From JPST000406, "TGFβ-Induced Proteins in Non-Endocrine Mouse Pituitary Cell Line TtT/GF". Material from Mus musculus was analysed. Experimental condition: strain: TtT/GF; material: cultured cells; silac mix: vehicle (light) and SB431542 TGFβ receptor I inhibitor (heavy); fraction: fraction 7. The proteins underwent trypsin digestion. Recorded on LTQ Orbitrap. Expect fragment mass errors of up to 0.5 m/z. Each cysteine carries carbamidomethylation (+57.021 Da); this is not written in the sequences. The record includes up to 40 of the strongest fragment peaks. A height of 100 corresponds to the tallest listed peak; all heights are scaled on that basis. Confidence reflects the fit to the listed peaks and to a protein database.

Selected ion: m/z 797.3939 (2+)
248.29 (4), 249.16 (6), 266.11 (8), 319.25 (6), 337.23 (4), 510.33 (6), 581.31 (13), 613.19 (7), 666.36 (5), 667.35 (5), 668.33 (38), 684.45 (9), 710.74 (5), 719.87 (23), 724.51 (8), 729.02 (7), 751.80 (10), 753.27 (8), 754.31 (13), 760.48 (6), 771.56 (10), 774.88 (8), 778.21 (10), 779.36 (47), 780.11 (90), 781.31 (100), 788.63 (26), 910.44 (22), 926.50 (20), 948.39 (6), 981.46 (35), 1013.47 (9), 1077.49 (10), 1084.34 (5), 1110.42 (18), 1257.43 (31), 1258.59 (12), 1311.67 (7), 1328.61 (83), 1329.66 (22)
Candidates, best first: {"HQAFEAELSANQSR(+6)": "confident, 99%"}
Modified residues: a heavy SILAC label on R14
Elemental formula: C60[13C]6H102N22O24
Calculated monoisotopic mass: 1592.7639 Da
Mass error: +5.9 ppm
Share of listed intensity explained: 70%
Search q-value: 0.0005
From protein: Spectrin alpha chain, non-erythrocytic 1 (Sptan1, P16546)
Position in protein: 614-627
Observed mass: 1592.773 Da
Interpreted peaks: 248.29: b2-H2O, 249.16: b2-NH3, 266.11: b2, 319.25: b3-H2O, 337.23: b3, 510.33: y4, 581.31: y5, 613.19: b5, 666.36: b6-H2O, 667.35: b6-NH3, 668.33: y6, 684.45: b6, 719.87: y13-H2O^2, 729.02: y13^2, 781.31: y7, 788.63: parent-H2O^2, 910.44: y8, 926.50: b8, 981.46: y9, 1013.47: b9, 1084.34: b10, 1110.42: y10, 1257.43: y11, 1258.59: y11+i, 1311.67: y12-NH3, 1328.61: y12, 1329.66: y12+i